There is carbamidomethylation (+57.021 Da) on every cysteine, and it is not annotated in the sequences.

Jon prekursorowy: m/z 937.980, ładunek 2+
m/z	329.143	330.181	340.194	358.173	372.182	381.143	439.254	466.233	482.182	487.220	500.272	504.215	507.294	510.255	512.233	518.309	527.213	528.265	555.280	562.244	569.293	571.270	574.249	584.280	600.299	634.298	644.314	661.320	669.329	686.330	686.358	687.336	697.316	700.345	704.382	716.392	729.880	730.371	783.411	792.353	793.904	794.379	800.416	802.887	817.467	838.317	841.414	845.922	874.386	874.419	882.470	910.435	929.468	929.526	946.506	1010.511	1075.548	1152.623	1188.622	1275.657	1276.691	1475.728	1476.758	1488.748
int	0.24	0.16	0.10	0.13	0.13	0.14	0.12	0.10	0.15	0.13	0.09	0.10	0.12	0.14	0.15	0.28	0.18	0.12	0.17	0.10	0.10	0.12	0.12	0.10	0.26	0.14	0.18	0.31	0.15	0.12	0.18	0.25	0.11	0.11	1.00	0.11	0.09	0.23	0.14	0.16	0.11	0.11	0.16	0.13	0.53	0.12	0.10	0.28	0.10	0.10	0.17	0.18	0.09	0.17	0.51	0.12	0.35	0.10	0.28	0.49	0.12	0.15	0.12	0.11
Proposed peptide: AISQAESLEELGEMLVR
How sure: secure, 99%
Modifications: none | Formula: C79H135N21O29S | Calculated monoisotopic mass: 1873.9455 Da | Share of listed intensity explained: 44% | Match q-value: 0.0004 | From protein: Uncharacterized protein (CHLRE_04g217904v5, A0A2K3DTE5) | Protein positions: 165-181 | Observed mass: 1873.945 Da
Ions assigned:
518.31	y4
600.30	b6
669.33	b7-H2O
686.36	y6-H2O
687.34	b7
704.38	y6
793.90	y14-NH3^2+
800.42	b8
817.47	y7
845.92	y15^2+
929.47	b9
946.51	y8
1075.55	y9
1188.62	y10
1275.66	y11
1475.73	y13

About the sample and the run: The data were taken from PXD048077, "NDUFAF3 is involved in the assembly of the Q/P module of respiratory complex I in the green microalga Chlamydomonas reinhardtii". Species sampled: Chlamydomonas reinhardtii. Digest: trypsin. Instrument used: Q Exactive.